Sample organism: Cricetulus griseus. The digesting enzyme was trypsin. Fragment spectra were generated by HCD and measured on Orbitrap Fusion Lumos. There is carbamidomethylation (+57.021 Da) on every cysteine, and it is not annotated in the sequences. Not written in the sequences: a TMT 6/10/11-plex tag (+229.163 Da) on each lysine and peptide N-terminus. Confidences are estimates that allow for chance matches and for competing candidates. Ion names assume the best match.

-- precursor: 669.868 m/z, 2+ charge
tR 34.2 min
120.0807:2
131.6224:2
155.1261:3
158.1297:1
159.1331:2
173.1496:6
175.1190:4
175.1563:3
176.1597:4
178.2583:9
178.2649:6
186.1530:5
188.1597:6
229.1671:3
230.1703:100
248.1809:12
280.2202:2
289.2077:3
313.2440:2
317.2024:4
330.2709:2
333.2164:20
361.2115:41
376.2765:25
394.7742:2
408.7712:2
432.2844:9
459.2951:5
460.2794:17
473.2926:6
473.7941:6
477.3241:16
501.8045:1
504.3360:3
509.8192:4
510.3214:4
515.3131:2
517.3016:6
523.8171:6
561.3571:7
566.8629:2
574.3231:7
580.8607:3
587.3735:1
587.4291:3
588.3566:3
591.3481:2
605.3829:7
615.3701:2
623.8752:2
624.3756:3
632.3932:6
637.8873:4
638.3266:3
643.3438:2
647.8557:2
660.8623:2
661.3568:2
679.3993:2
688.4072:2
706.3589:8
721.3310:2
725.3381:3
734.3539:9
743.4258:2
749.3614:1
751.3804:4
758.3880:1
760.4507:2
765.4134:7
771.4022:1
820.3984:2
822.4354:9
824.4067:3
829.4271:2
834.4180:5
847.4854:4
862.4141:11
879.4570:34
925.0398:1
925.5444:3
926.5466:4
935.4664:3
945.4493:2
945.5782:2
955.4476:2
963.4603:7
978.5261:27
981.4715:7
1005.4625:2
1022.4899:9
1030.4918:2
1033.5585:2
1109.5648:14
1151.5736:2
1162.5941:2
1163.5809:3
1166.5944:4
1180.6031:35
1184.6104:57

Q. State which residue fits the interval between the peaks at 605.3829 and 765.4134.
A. For a gap of 160.0305, the match is cysteine (C) with carbamidomethylation, with residue mass 160.0306.

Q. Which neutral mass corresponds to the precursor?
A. (m/z − 1.00728) × 2 = 1337.721 Da.

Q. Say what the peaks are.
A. 376.2765: y1 | 477.3241: y2 | 605.3829: y3 | 765.4134: y4 | 822.4354: y5 | 879.4570: y6 | 978.5261: y7 | 361.2115: b1 | 460.2794: b2 | 517.3016: b3 | 574.3231: b4 | 734.3539: b5 | 862.4141: b6 | 963.4603: b7 | 587.3735: y3-H2O | 588.3566: y3-NH3 | 945.4493: b7-H2O | 333.2164: a1 | 432.2844: a2 | 706.3589: a5 | 834.4180: a6 | 935.4664: a7 | 660.8623: prec-H2O^2+ | 661.3568: prec-NH3^2+ | 230.1703: cleaved tag

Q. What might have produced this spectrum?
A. MVGGCQTK
Certainty: confident, 99%
Looks chimeric with: KTQETLSQAGQK, 3+, precursor 669.40. Ions: 504.3360: y2 | 561.3571: y3 | 632.3932: y4 | 760.4507: y5 | 847.4854: y6 | 945.5782: b4